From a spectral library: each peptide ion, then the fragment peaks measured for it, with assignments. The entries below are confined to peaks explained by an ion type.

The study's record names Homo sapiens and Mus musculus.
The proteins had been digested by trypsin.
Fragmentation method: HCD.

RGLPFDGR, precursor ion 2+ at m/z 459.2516
> 112.087 / 77 R-17 immonium
> 143.118 / 70 int(GL-28)
> 157.108 / 52 y1-18
> 158.092 / 96 y1-17
> 171.112 / 58 int(GL)
> 175.119 / 184 y1
> 232.140 / 999 y2
> 327.213 / 88 b3
> 450.249 / 68 precursor-18^2
> 450.735 / 219 precursor-17^2
> 571.333 / 67 b5
> 591.288 / 105 y5
> 669.331 / 127 b6-17
> 686.362 / 745 b6
> 761.393 / 133 y7
Estimated probability: 99%

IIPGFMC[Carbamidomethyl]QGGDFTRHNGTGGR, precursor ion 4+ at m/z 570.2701
> 120.081 / 193 F immonium
> 127.086 / 78 int(PG-28)
> 133.043 / 159 C(cam) immonium
> 155.081 / 402 int(PG)
> 199.180 / 933 a2
> 227.175 / 287 b2
> 302.149 / 414 int(PGF)
> 433.190 / 159 int(PGFM)
> 478.243 / 121 y9^2
> 513.728 / 62 y19^4
> 513.977 / 117 y19^4 isotope
> 540.572 / 73 y15^3
> 551.778 / 391 y10^2
> 584.253 / 63 y16^3
> 593.218 / 102 int(PGFMC[Carbamidomethyl])
> 609.292 / 189 y11^2
> 637.803 / 357 y12^2
> 652.284 / 59 y18^3
> 657.804 / 117 y13-17^2
> 666.313 / 993 y13^2
> 684.636 / 999 y19^3
> 698.326 / 74 y7
> 721.832 / 230 y14-17^2
> 730.343 / 392 y14^2
> 801.845 / 128 y15-17^2
> 810.357 / 655 y15^2
> 875.879 / 394 y16^2
> 949.410 / 180 y17^2
> 977.922 / 461 y18^2
Estimated probability: 99%